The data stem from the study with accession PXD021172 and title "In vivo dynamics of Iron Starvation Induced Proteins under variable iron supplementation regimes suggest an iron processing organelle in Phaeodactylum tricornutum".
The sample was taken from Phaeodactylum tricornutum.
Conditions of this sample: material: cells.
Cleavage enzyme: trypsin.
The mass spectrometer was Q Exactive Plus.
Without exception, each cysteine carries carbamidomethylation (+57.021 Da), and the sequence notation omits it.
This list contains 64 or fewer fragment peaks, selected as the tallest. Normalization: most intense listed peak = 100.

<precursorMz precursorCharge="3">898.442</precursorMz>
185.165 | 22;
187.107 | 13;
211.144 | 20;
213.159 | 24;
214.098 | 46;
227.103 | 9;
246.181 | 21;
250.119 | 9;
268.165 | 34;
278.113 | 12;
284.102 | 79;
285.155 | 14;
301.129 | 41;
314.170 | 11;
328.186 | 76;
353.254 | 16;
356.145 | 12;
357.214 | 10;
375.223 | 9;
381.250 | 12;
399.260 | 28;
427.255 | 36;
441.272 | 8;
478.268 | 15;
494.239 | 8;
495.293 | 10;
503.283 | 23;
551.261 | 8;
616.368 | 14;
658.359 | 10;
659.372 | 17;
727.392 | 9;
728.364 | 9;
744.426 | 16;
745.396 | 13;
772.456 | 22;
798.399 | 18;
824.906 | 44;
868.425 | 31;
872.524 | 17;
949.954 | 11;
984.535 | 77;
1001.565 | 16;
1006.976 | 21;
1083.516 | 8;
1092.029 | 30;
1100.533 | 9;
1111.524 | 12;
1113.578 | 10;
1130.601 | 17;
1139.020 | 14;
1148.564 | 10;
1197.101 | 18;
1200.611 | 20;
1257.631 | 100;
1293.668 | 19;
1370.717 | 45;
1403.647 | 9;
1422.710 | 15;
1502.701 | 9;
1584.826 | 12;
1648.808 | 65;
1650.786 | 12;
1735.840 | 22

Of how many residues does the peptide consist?
The peptide has 22 residues.

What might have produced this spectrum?
WNPLGLNYSPEEYEEKQLQEVK, 0.99

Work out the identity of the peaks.
246.181 (y2) | 375.223 (y3) | 503.283 (y4) | 616.368 (y5) | 744.426 (y6) | 872.524 (y7) | 1001.565 (y8) | 1130.601 (y9) | 1293.668 (y10) | 1422.710 (y11) | 1648.808 (y13) | 824.906 (y13 2+) | 1735.840 (y14) | 868.425 (y14 2+) | 949.954 (y15 2+) | 1006.976 (y16 2+) | 1092.029 (y18 2+) | 1148.564 (y19 2+) | 1197.101 (y20 2+) | 798.399 (y20 3+) | 301.129 (b2) | 357.214 (y3-H2O) | 727.392 (y6-NH3) | 984.535 (y8-NH3) | 1113.578 (y9-NH3) | 1083.516 (y18-NH3 2+) | 284.102 (b2-NH3) | 494.239 (b4-NH3) | 551.261 (b5-NH3) | 211.144 (internal-PL) | 227.103 (internal-PE) | 250.119 (internal-NY-CO) | 268.165 (internal-PLG) | 278.113 (internal-NY) | 285.155 (internal-GLN) | 356.145 (internal-PEE) | 381.250 (internal-PLGL) | 495.293 (internal-PLGLN) | 658.359 (internal-PLGLNY)
Likely interfering peptide: IVDVIGSEPDLGVENLK/2 at m/z 898.99, with 213.159 (b2) | 328.186 (b3) | 427.255 (b4) | 659.372 (y6) | 772.456 (y7) | 1200.611 (y11) | 1257.631 (y12) | 1370.717 (y13)